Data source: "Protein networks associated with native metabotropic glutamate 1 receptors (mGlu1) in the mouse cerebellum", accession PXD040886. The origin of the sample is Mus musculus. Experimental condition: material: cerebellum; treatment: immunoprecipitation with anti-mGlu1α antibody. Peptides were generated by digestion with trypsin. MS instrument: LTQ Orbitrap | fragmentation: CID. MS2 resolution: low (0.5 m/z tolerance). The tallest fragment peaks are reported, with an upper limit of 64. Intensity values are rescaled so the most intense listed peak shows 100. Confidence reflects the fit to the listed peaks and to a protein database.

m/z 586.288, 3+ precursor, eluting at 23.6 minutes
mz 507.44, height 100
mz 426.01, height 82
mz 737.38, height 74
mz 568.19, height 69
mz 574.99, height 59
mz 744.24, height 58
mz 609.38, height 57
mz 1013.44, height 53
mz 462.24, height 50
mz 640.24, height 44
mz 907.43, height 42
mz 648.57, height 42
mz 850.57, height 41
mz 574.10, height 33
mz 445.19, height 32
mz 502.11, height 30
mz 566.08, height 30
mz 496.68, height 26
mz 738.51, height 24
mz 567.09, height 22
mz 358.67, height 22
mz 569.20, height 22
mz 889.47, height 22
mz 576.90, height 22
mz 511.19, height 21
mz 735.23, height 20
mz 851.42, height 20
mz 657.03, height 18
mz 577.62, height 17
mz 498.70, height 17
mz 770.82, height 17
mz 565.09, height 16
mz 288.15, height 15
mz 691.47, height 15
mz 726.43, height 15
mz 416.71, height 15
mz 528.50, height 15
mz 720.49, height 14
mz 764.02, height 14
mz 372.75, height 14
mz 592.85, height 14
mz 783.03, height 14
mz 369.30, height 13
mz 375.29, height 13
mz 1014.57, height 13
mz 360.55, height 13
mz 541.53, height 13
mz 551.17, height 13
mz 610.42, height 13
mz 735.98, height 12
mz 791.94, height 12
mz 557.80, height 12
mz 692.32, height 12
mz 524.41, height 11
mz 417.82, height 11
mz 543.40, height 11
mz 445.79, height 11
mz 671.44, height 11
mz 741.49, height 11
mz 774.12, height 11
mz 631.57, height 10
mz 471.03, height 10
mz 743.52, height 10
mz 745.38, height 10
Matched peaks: 369.30 [y6(2+)], 372.75 [b7(2+)], 375.29 [y3], 426.01 [y7(2+)], 462.24 [y4], 507.44 [y8(2+)], 574.99 [b10(2+)], 609.38 [y5], 610.42 [y5 13C], 648.57 [b11(2+)], 737.38 [y6], 738.51 [y6 13C], 744.24 [b7], 745.38 [b7 13C], 764.02 [y13(2+)], 791.94 [b14(2+)], 850.57 [y7], 851.42 [y7 13C], 907.43 [b8], 1013.44 [y8], 1014.57 [y8 13C]
What it could be:
#1 DN[Deamidated]AKNSLYLQM[Oxidation]STVR - 0.60
#2 DNAKN[Deamidated]SLYLQM[Oxidation]STVR - 0.30
Localization is not certain.
From protein: IgA heavy chain VDJ region (X5J562) | Protein positions: 65-79 | Protein's organism: Mus musculus | Neutral mass: 1755.842 Da